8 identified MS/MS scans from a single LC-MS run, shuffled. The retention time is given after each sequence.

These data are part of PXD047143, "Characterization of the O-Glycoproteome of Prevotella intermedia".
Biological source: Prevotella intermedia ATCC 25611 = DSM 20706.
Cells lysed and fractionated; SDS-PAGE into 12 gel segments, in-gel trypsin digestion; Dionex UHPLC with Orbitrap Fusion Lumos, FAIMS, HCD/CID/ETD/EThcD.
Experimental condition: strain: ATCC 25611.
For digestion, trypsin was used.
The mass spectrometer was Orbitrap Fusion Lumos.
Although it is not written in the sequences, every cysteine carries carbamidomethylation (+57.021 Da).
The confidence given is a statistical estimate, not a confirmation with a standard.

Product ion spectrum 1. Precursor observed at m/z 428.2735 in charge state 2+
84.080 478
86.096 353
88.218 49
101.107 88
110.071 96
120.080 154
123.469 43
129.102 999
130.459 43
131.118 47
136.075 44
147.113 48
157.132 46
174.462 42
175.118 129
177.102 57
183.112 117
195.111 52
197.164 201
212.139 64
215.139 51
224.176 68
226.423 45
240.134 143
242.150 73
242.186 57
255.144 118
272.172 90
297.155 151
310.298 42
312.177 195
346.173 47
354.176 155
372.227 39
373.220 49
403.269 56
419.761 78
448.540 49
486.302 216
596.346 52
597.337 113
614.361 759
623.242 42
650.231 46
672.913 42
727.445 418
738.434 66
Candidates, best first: {"KIQLTPR": 0.99}
Peak labels: 84.080 is Imm-K-NH3; 86.096 is Imm-L/I; 101.107 is a(1); 175.118 is y(1); 215.139 is int LT; 224.176 is b(2)-H2O; 242.150 is int IQ; 242.186 is b(2); 255.144 is y(2)-NH3; 272.172 is y(2); 373.220 is y(3); 419.761 is precursor-NH3++; 486.302 is y(4); 596.346 is y(5)-H2O; 597.337 is y(5)-NH3; 614.361 is y(5); 727.445 is y(6)
Eluted at 23.1 min

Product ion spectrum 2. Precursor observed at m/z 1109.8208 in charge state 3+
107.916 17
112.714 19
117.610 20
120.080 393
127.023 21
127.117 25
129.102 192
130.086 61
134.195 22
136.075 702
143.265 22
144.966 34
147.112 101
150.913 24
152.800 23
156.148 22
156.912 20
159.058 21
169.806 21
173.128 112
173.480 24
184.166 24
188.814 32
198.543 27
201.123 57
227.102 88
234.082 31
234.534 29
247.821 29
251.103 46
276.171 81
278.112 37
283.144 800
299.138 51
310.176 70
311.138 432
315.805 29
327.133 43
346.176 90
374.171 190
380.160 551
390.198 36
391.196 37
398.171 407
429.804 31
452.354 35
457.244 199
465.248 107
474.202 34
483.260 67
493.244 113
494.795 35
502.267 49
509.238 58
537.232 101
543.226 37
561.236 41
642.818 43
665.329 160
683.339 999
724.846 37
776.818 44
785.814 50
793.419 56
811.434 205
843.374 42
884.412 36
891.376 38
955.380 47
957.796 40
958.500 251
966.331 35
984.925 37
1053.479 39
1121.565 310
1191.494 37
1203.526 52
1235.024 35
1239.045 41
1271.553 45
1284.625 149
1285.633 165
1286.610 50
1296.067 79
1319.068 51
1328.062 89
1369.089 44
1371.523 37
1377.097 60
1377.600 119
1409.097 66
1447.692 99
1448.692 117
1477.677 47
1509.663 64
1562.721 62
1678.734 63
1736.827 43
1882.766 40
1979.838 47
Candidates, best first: {"FYSIYNATM[Oxidation]DKDNADDYYYFKPEFYK": 0.99}
Peak labels: 120.080 is Imm-F; 129.102 is y(1)-H2O; 130.086 is y(1)-NH3; 136.075 is Imm-Y; 147.112 is y(1); 173.128 is int SI-CO; 201.123 is int SI; 227.102 is int PE; 251.103 is int YS; 276.171 is int FK; 278.112 is int YN; 283.144 is a(2); 299.138 is int YY-CO; 310.176 is y(2); 311.138 is b(2); 327.133 is int YY; 374.171 is int PEF; 380.160 is b(3)-H2O; 391.196 is int IYN; 398.171 is b(3); 457.244 is y(3); 474.202 is int YYF; 493.244 is b(4)-H2O; 502.267 is int FKPE; 537.232 is int PEFY; 642.818 is y(9)++; 665.329 is y(5)-H2O; 683.339 is y(5); 793.419 is y(6)-H2O; 811.434 is y(6); 958.500 is y(7); 1053.479 is y(16)++; 1121.565 is y(8); 1235.024 is y(19)++; 1284.625 is y(9); 1285.633 is y(9) isotope; 1286.610 is b(11)-CH4SO; 1319.068 is y(21)-NH3++; 1377.097 is y(22)-CH4SO++; 1377.600 is y(22)-CH4SO++ isotope; 1409.097 is y(22)++; 1447.692 is y(10); 1448.692 is y(10) isotope; 1562.721 is y(11); 1979.838 is b(17)-CH4SO
Eluted at 45.4 min

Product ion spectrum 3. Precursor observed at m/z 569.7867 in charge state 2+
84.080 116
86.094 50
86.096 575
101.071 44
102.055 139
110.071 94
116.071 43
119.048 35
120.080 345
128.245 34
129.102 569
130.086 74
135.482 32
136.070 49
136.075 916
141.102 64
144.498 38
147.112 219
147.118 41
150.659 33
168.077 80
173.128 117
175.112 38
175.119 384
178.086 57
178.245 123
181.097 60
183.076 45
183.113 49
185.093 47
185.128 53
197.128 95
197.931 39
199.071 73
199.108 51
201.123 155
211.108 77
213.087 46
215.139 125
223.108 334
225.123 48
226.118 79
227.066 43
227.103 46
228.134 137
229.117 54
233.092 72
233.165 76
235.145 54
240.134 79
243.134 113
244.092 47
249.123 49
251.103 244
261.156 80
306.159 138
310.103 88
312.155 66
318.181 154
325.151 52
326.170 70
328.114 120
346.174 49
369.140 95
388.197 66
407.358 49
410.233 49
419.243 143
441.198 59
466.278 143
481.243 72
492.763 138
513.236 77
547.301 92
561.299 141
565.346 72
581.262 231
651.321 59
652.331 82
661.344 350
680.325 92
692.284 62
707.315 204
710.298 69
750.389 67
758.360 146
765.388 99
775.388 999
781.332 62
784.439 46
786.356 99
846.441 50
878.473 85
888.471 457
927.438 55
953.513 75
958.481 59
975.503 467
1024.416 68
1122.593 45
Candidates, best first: {"YSINNQLMR": 0.99}
Peak labels: 86.096 is Imm-L/I; 101.071 is Imm-Q; 136.075 is Imm-Y; 173.128 is int SI-CO; 175.119 is y(1); 183.113 is int SI-H2O; 201.123 is int SI; 223.108 is a(2); 228.134 is int IN; 233.092 is b(2)-H2O; 251.103 is b(2); 306.159 is y(2); 346.174 is b(3)-H2O; 388.197 is y(6)++; 419.243 is y(3); 547.301 is y(4); 661.344 is y(5); 758.360 is y(6)-NH3; 775.388 is y(6); 888.471 is y(7); 958.481 is y(8)-NH3; 975.503 is y(8)
Eluted at 32.6 min

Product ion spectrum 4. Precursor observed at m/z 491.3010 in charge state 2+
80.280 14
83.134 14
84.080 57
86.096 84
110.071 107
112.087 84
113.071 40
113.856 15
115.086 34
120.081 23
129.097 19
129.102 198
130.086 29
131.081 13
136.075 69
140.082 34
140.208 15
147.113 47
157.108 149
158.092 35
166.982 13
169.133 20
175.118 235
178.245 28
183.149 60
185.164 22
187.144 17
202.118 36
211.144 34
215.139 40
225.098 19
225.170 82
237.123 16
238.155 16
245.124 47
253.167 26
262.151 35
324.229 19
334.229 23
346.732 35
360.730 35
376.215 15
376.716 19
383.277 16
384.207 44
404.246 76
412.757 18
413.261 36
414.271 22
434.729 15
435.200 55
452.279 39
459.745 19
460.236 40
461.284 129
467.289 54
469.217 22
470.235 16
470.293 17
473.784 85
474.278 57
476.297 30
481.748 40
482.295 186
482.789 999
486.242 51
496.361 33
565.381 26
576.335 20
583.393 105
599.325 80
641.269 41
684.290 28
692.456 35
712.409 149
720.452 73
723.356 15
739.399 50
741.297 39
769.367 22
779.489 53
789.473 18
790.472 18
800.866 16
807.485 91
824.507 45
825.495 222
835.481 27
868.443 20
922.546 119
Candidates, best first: {"RIILSHSR": 0.99}
Peak labels: 86.096 is Imm-L/I; 110.071 is Imm-H; 112.087 is Imm-R-NH3; 157.108 is y(1)-H2O; 158.092 is y(1)-NH3; 175.118 is y(1); 225.098 is int SH; 245.124 is y(2)-NH3; 253.167 is b(2)-NH3; 262.151 is y(2); 360.730 is b(6)++; 383.277 is b(3); 404.246 is b(7)++; 469.217 is y(4)-NH3; 482.295 is precursor-H2O++; 482.789 is precursor-NH3++; 486.242 is y(4); 496.361 is b(4); 565.381 is b(5)-H2O; 583.393 is b(5); 599.325 is y(5); 692.456 is a(6); 712.409 is y(6); 720.452 is b(6); 779.489 is a(7); 789.473 is b(7)-H2O; 790.472 is b(7)-H2O isotope; 807.485 is b(7); 825.495 is y(7)
Eluted at 20.2 min

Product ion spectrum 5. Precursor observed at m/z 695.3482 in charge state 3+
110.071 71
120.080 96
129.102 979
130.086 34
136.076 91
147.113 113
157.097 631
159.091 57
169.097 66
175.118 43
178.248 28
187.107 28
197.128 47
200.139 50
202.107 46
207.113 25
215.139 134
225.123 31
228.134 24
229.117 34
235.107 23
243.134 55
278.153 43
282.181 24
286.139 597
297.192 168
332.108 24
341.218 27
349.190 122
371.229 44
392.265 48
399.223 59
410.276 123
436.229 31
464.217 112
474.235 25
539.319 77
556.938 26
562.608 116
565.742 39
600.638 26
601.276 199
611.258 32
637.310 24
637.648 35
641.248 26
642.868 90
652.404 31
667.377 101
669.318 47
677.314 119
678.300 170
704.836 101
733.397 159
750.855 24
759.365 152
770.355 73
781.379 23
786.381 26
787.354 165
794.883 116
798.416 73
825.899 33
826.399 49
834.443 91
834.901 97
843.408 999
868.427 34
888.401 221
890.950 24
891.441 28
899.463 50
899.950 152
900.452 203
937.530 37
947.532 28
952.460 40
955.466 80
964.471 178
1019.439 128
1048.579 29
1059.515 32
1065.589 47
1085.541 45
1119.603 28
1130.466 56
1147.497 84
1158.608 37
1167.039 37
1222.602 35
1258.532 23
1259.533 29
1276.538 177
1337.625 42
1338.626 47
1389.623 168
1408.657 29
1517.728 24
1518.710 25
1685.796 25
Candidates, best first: {"GVELPAKLEQMTWHDAMK": 0.99}
Peak labels: 110.071 is Imm-H; 129.102 is a(2); 130.086 is y(1)-NH3; 147.113 is y(1); 157.097 is b(2); 159.091 is Imm-W; 169.097 is int PA; 200.139 is int AK; 215.139 is int EL-CO; 225.123 is int EL-H2O; 229.117 is int VE; 243.134 is int EL; 278.153 is y(2); 282.181 is int LPA; 286.139 is b(3); 297.192 is int PAK; 349.190 is y(3); 371.229 is a(4); 399.223 is b(4); 410.276 is int LPAK; 464.217 is y(4); 539.319 is int PAKLE; 565.742 is y(9)-NH3++; 601.276 is y(5); 667.377 is int PAKLEQ; 750.855 is y(12)-NH3++; 759.365 is y(12)++; 787.354 is y(6); 794.883 is y(13)++; 834.901 is y(14)-NH3++; 843.408 is y(14)++; 868.427 is b(15)++; 888.401 is y(7); 890.950 is y(15)-H2O++; 891.441 is y(15)-NH3++; 899.950 is y(15)++; 900.452 is y(15)++ isotope; 937.530 is b(9); 955.466 is y(16)-H2O++; 964.471 is y(16)++; 1019.439 is y(8); 1065.589 is b(10); 1130.466 is y(9)-NH3; 1147.497 is y(9); 1258.532 is y(10)-H2O; 1259.533 is y(10)-H2O isotope; 1276.538 is y(10); 1389.623 is y(11); 1517.728 is y(12); 1685.796 is y(14)
Eluted at 41.1 min

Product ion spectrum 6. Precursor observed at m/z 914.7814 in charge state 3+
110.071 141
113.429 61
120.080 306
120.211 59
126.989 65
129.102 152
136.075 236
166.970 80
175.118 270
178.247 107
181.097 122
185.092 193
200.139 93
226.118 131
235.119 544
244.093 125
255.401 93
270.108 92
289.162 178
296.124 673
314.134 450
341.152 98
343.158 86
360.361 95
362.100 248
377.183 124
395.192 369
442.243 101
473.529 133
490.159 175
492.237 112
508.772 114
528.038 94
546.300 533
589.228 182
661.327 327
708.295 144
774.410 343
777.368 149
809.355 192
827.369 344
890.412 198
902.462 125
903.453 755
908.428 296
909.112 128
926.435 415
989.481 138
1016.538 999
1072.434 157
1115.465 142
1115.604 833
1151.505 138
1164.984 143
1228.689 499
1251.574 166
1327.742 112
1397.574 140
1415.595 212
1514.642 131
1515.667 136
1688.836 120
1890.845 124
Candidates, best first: {"HPSEFTQVGADMDVIVLEIDKENR": 0.99}
Peak labels: 110.071 is Imm-H; 120.080 is Imm-F; 175.118 is y(1); 185.092 is int PS; 235.119 is b(2); 244.093 is int EN; 289.162 is y(2); 296.124 is int PSE-H2O; 314.134 is int PSE; 341.152 is b(6)-H2O++; 362.100 is int DMD; 377.183 is int FTQ; 492.237 is b(9)++; 508.772 is y(8)++; 546.300 is y(4); 661.327 is y(5); 708.295 is b(13)++; 774.410 is y(6); 809.355 is b(7)-H2O; 827.369 is b(7); 903.453 is y(7); 908.428 is b(8)-H2O; 909.112 is precursor-NH3+++; 926.435 is b(8); 1016.538 is y(8); 1115.604 is y(9); 1151.505 is b(11)-H2O; 1228.689 is y(10); 1397.574 is b(13)-H2O; 1415.595 is b(13)
Eluted at 49.0 min

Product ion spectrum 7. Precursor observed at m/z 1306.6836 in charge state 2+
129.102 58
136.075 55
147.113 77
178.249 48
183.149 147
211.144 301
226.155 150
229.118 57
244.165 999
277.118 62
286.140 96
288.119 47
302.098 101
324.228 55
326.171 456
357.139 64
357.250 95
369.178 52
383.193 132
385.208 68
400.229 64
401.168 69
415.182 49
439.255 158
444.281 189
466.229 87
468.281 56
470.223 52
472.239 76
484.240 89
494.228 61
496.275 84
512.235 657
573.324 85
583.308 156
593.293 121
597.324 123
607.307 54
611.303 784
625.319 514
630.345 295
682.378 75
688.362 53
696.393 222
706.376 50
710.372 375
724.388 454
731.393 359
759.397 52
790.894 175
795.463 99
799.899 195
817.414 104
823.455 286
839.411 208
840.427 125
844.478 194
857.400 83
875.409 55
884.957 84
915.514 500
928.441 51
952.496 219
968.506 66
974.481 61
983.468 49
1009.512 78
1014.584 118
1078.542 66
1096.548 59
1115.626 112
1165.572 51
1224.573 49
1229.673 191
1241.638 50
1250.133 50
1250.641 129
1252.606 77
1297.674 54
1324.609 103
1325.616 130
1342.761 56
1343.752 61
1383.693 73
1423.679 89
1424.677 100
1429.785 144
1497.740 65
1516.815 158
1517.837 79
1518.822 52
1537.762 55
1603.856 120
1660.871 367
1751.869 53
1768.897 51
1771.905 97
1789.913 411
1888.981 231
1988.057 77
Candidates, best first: {"IPLDGEVVEGSSSLNTVALTGESIPK": 0.99}
Peak labels: 129.102 is y(1)-H2O; 147.113 is y(1); 183.149 is a(2); 211.144 is b(2); 226.155 is y(2)-H2O; 229.118 is int LD; 244.165 is y(2); 286.140 is int LDG; 288.119 is int TGE; 302.098 is int DGE; 324.228 is b(3); 326.171 is int PLD; 357.250 is y(3); 383.193 is int PLDG; 385.208 is int GEVV; 401.168 is int DGEV; 415.182 is int LDGE; 439.255 is b(4); 444.281 is y(4); 468.281 is a(5); 496.275 is b(5); 512.235 is int PLDGE; 573.324 is y(5); 597.324 is a(6); 607.307 is b(6)-H2O; 611.303 is int PLDGEV; 625.319 is b(6); 630.345 is y(6); 696.393 is a(7); 706.376 is b(7)-H2O; 724.388 is b(7); 731.393 is y(7); 795.463 is a(8); 823.455 is b(8); 844.478 is y(8); 915.514 is y(9); 952.496 is b(9); 1009.512 is b(10); 1014.584 is y(10); 1078.542 is b(11)-H2O; 1096.548 is b(11); 1115.626 is y(11); 1165.572 is b(12)-H2O; 1229.673 is y(12); 1241.638 is y(25)-NH3++; 1250.133 is y(25)++; 1250.641 is y(25)++ isotope; 1252.606 is b(13)-H2O; 1297.674 is precursor-H2O++; 1342.761 is y(13); 1383.693 is b(14); 1429.785 is y(14); 1497.740 is b(15); 1516.815 is y(15); 1603.856 is y(16); 1660.871 is y(17); 1751.869 is b(18)-NH3; 1768.897 is b(18); 1771.905 is y(18)-H2O; 1789.913 is y(18); 1888.981 is y(19); 1988.057 is y(20)
Eluted at 50.2 min

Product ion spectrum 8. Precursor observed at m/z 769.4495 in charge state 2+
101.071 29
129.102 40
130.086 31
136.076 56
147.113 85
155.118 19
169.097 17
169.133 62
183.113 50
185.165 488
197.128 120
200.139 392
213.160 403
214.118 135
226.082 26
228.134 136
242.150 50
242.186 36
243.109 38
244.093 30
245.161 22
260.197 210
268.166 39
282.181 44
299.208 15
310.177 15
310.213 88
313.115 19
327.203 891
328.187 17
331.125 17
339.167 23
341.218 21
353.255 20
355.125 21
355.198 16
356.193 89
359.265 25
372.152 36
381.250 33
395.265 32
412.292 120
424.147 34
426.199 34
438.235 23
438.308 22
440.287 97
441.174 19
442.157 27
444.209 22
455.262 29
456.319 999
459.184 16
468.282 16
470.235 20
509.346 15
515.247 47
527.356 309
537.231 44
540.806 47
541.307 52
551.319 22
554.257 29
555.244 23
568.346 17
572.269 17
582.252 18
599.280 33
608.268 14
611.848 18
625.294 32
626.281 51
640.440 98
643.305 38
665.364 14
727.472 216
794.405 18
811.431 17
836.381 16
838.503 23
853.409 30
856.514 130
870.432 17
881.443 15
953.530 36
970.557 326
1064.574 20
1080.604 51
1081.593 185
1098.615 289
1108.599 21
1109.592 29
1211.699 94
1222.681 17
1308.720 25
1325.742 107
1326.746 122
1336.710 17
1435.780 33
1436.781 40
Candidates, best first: {"IVNIQNESLAPVIK": 0.99}
Peak labels: 101.071 is Imm-Q; 129.102 is y(1)-H2O; 130.086 is y(1)-NH3; 147.113 is y(1); 169.097 is int AP; 169.133 is int PV-CO; 185.165 is a(2); 197.128 is int PV; 200.139 is int NI-CO; 213.160 is b(2); 214.118 is int VN; 226.082 is int NE-H2O; 228.134 is int NI; 242.150 is int IQ; 242.186 is y(2)-H2O; 243.109 is int QN; 244.093 is int NE; 260.197 is y(2); 268.166 is int APV; 282.181 is int LAP; 299.208 is a(3); 310.177 is b(3)-NH3; 310.213 is int PVI; 313.115 is int NES-H2O; 327.203 is b(3); 331.125 is int NES; 356.193 is int NIQ; 359.265 is y(3); 372.152 is int QNE; 381.250 is int LAPV; 412.292 is a(4); 438.308 is y(4)-H2O; 440.287 is b(4); 444.209 is int NESL; 455.262 is int VNIQ; 456.319 is y(4); 459.184 is int QNES; 470.235 is int NIQN; 527.356 is y(5); 540.806 is y(10)-H2O++; 541.307 is y(10)-H2O++ isotope; 551.319 is b(5)-NH3; 568.346 is b(5); 640.440 is y(6); 665.364 is b(6)-NH3; 727.472 is y(7); 794.405 is b(7)-NH3; 811.431 is b(7); 838.503 is y(8)-H2O; 856.514 is y(8); 881.443 is b(8)-NH3; 953.530 is y(9)-NH3; 970.557 is y(9); 1064.574 is b(10)-H2O; 1080.604 is y(10)-H2O; 1081.593 is y(10)-NH3; 1098.615 is y(10); 1211.699 is y(11); 1308.720 is y(12)-NH3; 1325.742 is y(12); 1326.746 is y(12) isotope
Eluted at 41.8 min